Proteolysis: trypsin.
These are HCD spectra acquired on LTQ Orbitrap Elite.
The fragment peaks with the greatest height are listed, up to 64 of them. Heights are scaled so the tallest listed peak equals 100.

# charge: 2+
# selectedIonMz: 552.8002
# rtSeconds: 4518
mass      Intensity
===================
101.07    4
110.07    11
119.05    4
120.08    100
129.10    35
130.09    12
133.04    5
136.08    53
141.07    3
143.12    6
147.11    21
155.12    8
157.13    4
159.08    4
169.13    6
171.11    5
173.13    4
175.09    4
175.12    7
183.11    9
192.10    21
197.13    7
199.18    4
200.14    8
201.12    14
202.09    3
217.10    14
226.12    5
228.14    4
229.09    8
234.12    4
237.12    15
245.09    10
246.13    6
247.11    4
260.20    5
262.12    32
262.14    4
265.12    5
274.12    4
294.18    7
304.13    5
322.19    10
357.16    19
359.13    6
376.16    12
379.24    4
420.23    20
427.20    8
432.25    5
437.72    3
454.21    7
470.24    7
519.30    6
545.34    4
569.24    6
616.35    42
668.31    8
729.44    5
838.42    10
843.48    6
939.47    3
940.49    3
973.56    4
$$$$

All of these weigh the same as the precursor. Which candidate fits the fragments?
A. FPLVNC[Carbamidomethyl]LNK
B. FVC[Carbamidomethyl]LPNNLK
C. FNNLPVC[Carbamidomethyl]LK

FNNLPVC[Carbamidomethyl]LK, listed as C. The number of matched b and y ions is 1 for A, 2 for B and 9 for C.

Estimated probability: 0.99
Assigned peaks: immonium F 120.08, y1-H2O 129.10, y1-NH3 130.09, immonium C(cam) 133.04, y1 147.11, internal PV-CO 169.13, internal PV 197.13, internal NL-CO 200.14, internal NL 228.14, internal NN 229.09, a2 234.12, b2-NH3 245.09, internal C[Carbamidomethyl]L-CO 246.13, y2 260.20, b2 262.12, internal C[Carbamidomethyl]L 274.12, internal PVC[Carbamidomethyl] 357.16, b3-NH3 359.13, b3 376.16, y3 420.23, internal LPVC[Carbamidomethyl] 470.24, y4 519.30, y5 616.35, y6 729.44, y7 843.48
Further peaks fit a co-eluting peptide: YTGIVDC[Carbamidomethyl]FK/2 at m/z 551.77, with b2 265.12, y2 294.18, y3 454.21, y4 569.24, y5 668.31, y7 838.42, y8 939.47